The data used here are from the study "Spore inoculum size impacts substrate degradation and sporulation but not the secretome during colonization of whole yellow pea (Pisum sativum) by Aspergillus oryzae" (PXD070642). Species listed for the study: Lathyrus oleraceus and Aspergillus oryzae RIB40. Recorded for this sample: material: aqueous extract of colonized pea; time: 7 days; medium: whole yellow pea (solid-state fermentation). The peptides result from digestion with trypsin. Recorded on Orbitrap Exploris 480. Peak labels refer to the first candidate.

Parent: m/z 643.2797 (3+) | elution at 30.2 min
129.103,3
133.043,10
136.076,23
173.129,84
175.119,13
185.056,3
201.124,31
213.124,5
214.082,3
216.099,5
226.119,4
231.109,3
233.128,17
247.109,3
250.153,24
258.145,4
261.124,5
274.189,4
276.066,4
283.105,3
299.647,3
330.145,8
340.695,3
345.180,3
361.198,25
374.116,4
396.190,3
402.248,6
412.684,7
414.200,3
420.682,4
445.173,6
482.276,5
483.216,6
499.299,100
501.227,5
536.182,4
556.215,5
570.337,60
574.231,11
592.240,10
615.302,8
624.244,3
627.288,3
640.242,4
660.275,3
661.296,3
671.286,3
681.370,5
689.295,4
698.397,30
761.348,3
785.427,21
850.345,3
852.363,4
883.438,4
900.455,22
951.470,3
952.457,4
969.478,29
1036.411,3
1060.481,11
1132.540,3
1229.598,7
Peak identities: immonium C(cam) (133.04) | immonium Y (136.08) | a2 (173.13) | y1 (175.12) | b2 (201.12) | SQ internal (216.10) | PQ internal (226.12) | y4++ (250.15) | b3 (258.15) | y2 (274.19) | C(cam)D internal (276.07) | b4 (345.18) | y3 (402.25) | b5-H2O (414.20) | y4-NH3 (482.28) | y4 (499.30) | y5 (570.34) | b6-H2O (574.23) | b6 (592.24) | y6-NH3 (681.37) | y6 (698.40) | y7 (785.43) | b8-H2O (850.35) | y8 (900.46) | y9 (1060.48)
Interpretation: TVGSSC(cam)P(ox)YC(cam)DSQAPQVR [favoured, 65%]